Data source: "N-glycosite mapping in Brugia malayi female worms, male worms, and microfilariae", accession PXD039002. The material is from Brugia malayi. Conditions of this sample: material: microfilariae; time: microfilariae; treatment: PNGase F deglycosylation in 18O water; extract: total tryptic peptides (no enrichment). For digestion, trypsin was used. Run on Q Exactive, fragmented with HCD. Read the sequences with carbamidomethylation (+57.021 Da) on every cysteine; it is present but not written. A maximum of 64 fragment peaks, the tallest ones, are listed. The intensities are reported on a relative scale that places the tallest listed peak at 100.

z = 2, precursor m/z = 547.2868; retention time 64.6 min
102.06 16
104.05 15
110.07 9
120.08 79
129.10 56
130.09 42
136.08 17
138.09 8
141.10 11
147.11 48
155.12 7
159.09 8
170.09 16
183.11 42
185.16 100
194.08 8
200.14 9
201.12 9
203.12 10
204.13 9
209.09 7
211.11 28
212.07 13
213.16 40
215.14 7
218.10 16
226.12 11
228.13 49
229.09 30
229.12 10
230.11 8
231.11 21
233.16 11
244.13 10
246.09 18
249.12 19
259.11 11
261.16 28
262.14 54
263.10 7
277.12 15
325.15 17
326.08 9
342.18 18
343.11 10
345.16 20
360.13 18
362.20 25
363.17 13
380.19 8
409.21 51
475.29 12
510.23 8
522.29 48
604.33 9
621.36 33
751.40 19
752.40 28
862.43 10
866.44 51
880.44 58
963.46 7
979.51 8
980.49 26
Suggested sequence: LNNMVLFDK, confident
Modifications: none | Elemental formula: C49H80N12O14S | Calculated monoisotopic mass: 1092.5638 Da | Precursor mass error: -4.3 ppm | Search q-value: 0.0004 | Order taken from the database: none
Ion assignments: 120.08 = Imm-F; 129.10 = y1-H2O; 262.14 = y2; 409.21 = y3; 866.44 = y7; 228.13 = b2; 147.11 = y1; 522.29 = y4; 130.09 = y1-NH3; 621.36 = y5; 229.09 = int NN; 752.40 = y6; 211.11 = b2-NH3; 980.49 = y8; 345.16 = int NMV; 246.09 = int NM; 360.13 = int NNM; 342.18 = b3; 325.15 = b3-NH3; 218.10 = int NM-CO; 104.05 = Imm-M; 244.13 = y2-H2O; 200.14 = a2; 604.33 = y5-NH3; 963.46 = y8-NH3; 263.10 = int FD
Further peaks fit a co-eluting peptide: LVEFELTGGK [z=2] - 204.13 = y2; 213.16 = b2; 261.16 = y3; 362.20 = y4; 475.29 = y5; 751.40 = y7; 880.44 = y8; 979.51 = y9